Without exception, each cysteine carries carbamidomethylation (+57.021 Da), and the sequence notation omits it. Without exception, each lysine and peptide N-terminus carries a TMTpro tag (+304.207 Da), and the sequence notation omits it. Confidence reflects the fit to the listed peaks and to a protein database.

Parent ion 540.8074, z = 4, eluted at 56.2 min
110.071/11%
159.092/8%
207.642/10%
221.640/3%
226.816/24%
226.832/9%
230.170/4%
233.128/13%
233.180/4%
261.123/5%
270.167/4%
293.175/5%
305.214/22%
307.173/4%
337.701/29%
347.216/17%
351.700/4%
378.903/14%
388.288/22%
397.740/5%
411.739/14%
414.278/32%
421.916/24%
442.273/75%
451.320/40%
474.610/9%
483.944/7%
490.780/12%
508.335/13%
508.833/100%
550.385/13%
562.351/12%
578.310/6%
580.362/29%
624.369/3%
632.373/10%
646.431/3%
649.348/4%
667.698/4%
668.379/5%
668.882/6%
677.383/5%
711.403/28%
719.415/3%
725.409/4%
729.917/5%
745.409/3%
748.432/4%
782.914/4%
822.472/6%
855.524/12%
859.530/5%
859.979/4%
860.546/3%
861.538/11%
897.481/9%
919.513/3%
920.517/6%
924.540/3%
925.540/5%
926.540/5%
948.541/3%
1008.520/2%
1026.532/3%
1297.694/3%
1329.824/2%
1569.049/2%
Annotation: 451.320 [y_1 +K]; 580.362 [y_2 +E]; 711.403 [y_3 +M]; 897.481 [y_4 +W]; 1026.532 [y_5 +E]; 729.917 [y_6++ +K]; 859.979 [y_8++ +PY]; 442.273 [b_1 +H]; 221.640 [b_1++]; 270.167 [b_2++ +P]; 351.700 [b_3++ +Y]; 378.903 [b_4+++ +K]; 632.373 [b_5++ +E]; 421.916 [b_5+++]; 725.409 [b_6++ +W]; 483.944 [b_6+++]; 562.351 [y_2-H2O]; 1008.520 [y_5-H2O]; 414.278 [a_1]; 233.128 [int PY-CO]; 261.123 [int PY]; 748.432 [int KEW]; 822.472 [int PYKE]; 110.071 [imm(H)]; 159.092 [imm(W)]; 305.214 [intact tag]
Assignment: HPYKEWMEK
Probability: 0.99
Runners-up: none found
Modified residues: only the fixed ones
Precursor error: -0.7 ppm
Explained intensity: 49%
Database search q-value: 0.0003
Precursor neutral mass: 2159.200 Da

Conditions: Enzymatic digestion was performed using trypsin. Run on Orbitrap Fusion Lumos.